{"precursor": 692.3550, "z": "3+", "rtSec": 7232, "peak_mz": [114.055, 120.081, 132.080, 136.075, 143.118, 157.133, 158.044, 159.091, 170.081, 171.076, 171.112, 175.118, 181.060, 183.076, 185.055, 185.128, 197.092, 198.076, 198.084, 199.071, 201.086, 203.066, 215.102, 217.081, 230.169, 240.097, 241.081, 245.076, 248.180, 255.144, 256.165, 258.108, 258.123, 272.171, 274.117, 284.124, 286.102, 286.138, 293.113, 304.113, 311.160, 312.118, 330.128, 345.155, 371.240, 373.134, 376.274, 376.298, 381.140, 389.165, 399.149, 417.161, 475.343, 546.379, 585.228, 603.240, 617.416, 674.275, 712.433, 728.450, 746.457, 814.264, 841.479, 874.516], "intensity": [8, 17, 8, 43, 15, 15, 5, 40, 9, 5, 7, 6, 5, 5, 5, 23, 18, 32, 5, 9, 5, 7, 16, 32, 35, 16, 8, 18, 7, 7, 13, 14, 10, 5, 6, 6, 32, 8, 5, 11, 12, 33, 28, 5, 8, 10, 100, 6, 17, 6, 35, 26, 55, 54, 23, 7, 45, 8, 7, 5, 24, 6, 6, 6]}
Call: [Acetyl]-ATDSWALAVDEQEAAVK[TMT6plex] (0.99)
Molecular formula: C88[13C]4H144N21[15N]O32
Calculated mass: 2074.0422 Da
Bonds covered: 12 of 16
Species: Homo sapiens
Order not fixed by the main ion series: L7-E11
Identified fragments:
- 114.055: b1
- 143.118: internal AV-CO
- 157.133: internal AL-CO
- 159.091: immonium W
- 171.112: internal AV
- 183.076: internal EA-H2O
- 185.055: internal DS-H2O
- 185.128: internal AL
- 197.092: b2-H2O
- 199.071: internal TD-H2O
- 201.086: internal EA
- 203.066: internal DS
- 215.102: b2
- 217.081: internal TD
- 230.169: whole tag
- 240.097: internal EQ-H2O
- 245.076: internal DE
- 256.165: internal ALA
- 258.108: internal EQ
- 258.123: internal WA
- 274.117: internal SW
- 286.102: internal TDS-H2O
- 286.138: internal AVD
- 304.113: internal TDS
- 312.118: b3-H2O
- 330.128: b3
- 345.155: internal SWA
- 373.134: internal DEQ
- 376.274: y1
- 389.165: a4
- 399.149: b4-H2O
- 417.161: b4
- 475.343: y2
- 546.379: y3
- 585.228: b5-H2O
- 603.240: b5
- 617.416: y4
- 674.275: b6
- 728.450: y5-H2O
- 746.457: y5
- 874.516: y6

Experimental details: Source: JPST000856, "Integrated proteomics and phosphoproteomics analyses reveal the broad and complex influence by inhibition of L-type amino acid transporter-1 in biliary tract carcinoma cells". Species: Homo sapiens. Experimental condition: strain: KKU-100; material: biliary tract cancer cells; extract: whole proteome. Cleaved with trypsin. Mass spectrometer: Q Exactive.